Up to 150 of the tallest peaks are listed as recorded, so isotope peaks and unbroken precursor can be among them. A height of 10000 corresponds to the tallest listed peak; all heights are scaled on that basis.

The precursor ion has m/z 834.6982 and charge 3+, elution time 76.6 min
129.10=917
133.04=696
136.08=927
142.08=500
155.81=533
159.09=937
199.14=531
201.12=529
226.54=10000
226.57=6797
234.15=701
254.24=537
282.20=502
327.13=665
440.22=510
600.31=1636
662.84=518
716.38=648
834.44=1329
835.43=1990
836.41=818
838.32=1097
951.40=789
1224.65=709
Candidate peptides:
1) KASC(+57.02)VAVSC(+57.02)LC(+57.02)EWLDEEC(+57.02)ASK, probability 60%
Observed mass: 2501.073 Da
Peak annotations:
838.32	y7
159.09	W immonium
129.10	y1-H2O
951.40	y8
234.15	y2
133.04	C(cam) immonium
716.38	b7

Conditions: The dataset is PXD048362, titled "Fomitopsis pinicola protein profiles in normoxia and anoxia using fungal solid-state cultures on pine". Sample source (organism): Fomitopsis pinicola. The protein sample was treated with trypsin for digestion. MS used: Orbitrap Exploris 480.